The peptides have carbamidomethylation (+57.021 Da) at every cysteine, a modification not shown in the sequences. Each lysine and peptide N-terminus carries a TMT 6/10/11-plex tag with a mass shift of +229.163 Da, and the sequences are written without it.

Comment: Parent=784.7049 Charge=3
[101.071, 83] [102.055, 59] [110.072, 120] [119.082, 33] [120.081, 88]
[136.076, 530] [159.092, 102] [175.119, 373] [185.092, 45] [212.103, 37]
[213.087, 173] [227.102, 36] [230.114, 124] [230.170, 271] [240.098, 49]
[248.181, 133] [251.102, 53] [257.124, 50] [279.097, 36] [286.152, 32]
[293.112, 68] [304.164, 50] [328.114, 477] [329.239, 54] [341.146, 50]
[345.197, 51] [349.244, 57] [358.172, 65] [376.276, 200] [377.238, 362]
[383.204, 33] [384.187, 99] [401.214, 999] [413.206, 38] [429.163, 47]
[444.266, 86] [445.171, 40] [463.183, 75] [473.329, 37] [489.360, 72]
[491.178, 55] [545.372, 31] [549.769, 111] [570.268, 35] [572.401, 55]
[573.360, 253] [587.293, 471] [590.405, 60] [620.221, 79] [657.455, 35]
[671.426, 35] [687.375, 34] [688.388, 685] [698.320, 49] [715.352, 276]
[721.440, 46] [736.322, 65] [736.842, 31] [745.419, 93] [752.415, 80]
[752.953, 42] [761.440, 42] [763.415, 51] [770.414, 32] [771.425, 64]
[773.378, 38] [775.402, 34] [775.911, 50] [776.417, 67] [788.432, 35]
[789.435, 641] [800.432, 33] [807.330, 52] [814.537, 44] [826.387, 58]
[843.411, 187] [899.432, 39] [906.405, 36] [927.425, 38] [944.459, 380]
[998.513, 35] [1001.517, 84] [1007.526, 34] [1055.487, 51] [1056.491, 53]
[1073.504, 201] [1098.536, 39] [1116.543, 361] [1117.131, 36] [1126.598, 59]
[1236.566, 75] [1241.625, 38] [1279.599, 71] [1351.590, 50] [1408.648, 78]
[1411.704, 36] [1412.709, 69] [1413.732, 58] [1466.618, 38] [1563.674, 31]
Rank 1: FPVDTPDDYETQQWPER, probability 99%
PTMs: only the fixed ones | Monoisotopic mass: 2351.0909 Da | Mass error: +0.8 ppm | Intensity explained: 77% | Bond coverage: 15 of 16 | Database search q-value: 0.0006 | Source protein: Secretogranin-2 (Scg2, P10362) | Residues: 145-161 | Organism: Rattus norvegicus | Termini: one end was not made by the enzyme | Order not shown by the fragments: P2-V3
What each peak is:
- y1, 175.119
- y2, 304.164
- y3, 401.214
- y4, 587.293
- y5, 715.352
- y6, 843.411
- y7, 944.459
- y8, 1073.504
- y9, 1236.566
- y10, 1351.590
- y11, 1466.618
- y12, 1563.674
- b1, 377.238
- b3, 573.360
- b4, 688.388
- b5, 789.435
- b7, 1001.517
- b8, 1116.543
- b9, 1279.599
- b10, 1408.648
- y2-H2O, 286.152
- y3-H2O, 383.204
- y3-NH3, 384.187
- y4-NH3, 570.268
- y5-NH3, 698.320
- y6-NH3, 826.387
- y6-H2O²⁺, 413.206
- y7-NH3, 927.425
- y8-H2O, 1055.487
- b5-H2O, 771.425
- b8-H2O, 1098.536
- a1, 349.244
- a5, 761.440
- internal PD-CO, 185.092
- internal TQ-H2O, 212.103
- internal PD, 213.087
- internal PE, 227.102
- internal TQ, 230.114
- internal DY-CO, 251.102
- internal QQ, 257.124
- internal DY, 279.097
- internal YE, 293.112
- internal PDD, 328.114
- internal TQQ, 358.172
- internal DTPD, 429.163
- internal PDDY, 491.178
- internal PDDYE, 620.221
- immonium Q, 101.071
- immonium E, 102.055
- immonium F, 120.081
- immonium Y, 136.076
- immonium W, 159.092
- tag ion, 230.170
- y8-H2O 13C, 1056.491

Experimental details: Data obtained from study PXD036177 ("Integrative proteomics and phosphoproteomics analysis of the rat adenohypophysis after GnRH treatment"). Material from Rattus norvegicus was analysed. Sample details: material: adenohypophysis; multiplexed conditions: negative control and GnRH (gonadorelin) treated. Proteins were proteolysed with trypsin. Measured on Q Exactive HF (HCD).